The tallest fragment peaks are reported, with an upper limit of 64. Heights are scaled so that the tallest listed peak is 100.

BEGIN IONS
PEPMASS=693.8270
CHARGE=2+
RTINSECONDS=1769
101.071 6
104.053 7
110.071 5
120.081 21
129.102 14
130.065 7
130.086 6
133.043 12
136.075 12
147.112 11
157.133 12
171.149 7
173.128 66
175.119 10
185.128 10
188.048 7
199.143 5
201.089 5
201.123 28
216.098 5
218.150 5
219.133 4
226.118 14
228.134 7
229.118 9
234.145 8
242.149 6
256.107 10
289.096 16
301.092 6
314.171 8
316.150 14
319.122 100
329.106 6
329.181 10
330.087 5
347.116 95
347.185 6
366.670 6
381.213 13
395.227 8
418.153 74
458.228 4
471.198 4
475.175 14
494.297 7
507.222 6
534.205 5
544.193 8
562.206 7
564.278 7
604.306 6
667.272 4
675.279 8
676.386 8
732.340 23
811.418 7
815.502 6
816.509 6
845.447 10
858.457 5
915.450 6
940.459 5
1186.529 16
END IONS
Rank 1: TVDMESTEVFTK
Assignment confidence: almost certain
Cleavages seen: 7 of 11 | Protein match: Alpha-S2-casein (CSN1S2, P02663) | Neutral mass: 1385.639 Da
Ion assignments:
- 104.053: M immonium
- 120.081: F immonium
- 129.102: y1-18
- 130.086: y1-17
- 147.112: y1
- 173.128: a2
- 201.123: b2
- 316.150: b3
- 395.227: y3
- 494.297: y4
- 811.418: y7
- 940.459: y8
- 1186.529: y10

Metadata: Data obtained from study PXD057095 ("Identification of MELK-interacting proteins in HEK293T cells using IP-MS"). The specimen is from Homo sapiens. Sample conditions: strain: HEK293T; material: cell lysate; extract: anti-FLAG immunoprecipitate, 3×FLAG peptide eluate; time: 48 h after transfection. Protein digestion was performed with trypsin. The measurements used Q Exactive HF as the mass spectrometer and HCD for fragmentation.